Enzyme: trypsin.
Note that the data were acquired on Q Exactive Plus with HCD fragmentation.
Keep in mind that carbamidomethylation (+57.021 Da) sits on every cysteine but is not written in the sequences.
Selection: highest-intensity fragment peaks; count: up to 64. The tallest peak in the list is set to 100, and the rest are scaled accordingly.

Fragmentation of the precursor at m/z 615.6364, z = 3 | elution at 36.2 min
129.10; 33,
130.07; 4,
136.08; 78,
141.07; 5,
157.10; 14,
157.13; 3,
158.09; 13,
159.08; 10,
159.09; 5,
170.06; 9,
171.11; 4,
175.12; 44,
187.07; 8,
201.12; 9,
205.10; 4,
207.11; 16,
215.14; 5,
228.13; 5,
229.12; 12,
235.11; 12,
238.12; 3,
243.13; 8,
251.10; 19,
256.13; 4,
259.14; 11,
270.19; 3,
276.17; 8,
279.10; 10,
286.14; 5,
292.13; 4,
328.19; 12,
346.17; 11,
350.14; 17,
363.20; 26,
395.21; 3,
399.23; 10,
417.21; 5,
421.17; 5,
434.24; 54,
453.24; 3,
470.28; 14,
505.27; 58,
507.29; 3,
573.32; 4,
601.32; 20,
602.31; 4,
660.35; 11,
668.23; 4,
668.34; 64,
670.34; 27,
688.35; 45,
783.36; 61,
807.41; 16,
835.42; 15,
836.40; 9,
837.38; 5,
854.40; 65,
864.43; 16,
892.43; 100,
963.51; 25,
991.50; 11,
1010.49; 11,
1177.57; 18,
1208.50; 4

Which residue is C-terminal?
The residue is arginine (R).

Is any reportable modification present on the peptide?
Negative.

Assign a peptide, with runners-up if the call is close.
RLEAMSFGVADYAASTR [99%]

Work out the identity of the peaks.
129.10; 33 internal-GV-CO,
130.07; 4 ?,
136.08; 78 immonium Y,
141.07; 5 internal-AS-H2O,
157.10; 14 internal-GV,
157.13; 3 ?,
158.09; 13 y1-NH3+,
159.08; 10 internal-AS,
159.09; 5 ?,
170.06; 9 ?,
171.11; 4 internal-VA,
175.12; 44 y1+,
187.07; 8 internal-AD,
201.12; 9 ?,
205.10; 4 internal-FG,
207.11; 16 internal-SF-CO,
215.14; 5 internal-LE-CO,
228.13; 5 internal-GVA,
229.12; 12 ?,
235.11; 12 internal-SF,
238.12; 3 ?,
243.13; 8 internal-LE,
251.10; 19 internal-DY-CO,
256.13; 4 ?,
259.14; 11 y2-NH3+,
270.19; 3 b2+,
276.17; 8 y2+,
279.10; 10 internal-DY,
286.14; 5 internal-VAD,
292.13; 4 internal-SFG,
328.19; 12 ?,
346.17; 11 y3-NH3+,
350.14; 17 internal-ADY,
363.20; 26 y3+,
395.21; 3 ?,
399.23; 10 b3+,
417.21; 5 y4-NH3+,
421.17; 5 ?,
434.24; 54 y4+,
453.24; 3 b4-NH3+,
470.28; 14 b4+,
505.27; 58 y5+,
507.29; 3 ?,
573.32; 4 a5+,
601.32; 20 b5+,
602.31; 4 ?,
660.35; 11 a6+,
668.23; 4 ?,
668.34; 64 y6+,
670.34; 27 b6-H2O+,
688.35; 45 b6+,
783.36; 61 y7+,
807.41; 16 a7+,
835.42; 15 b7+,
836.40; 9 ?,
837.38; 5 y8-NH3+,
854.40; 65 y8+,
864.43; 16 a8+,
892.43; 100 b8+,
963.51; 25 a9+,
991.50; 11 b9+,
1010.49; 11 y10+,
1177.57; 18 b11+,
1208.50; 4 ?

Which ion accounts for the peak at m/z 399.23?
Assignment for m/z 399.23: b3+, i.e. the first 3 residues (RLE), charge 1+.

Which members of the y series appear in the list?
y1, y2, y3, y4, y5, y6, y7, y8 and y10.

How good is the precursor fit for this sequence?
The mass error is -0.7 ppm, as the calculated m/z is 615.6368.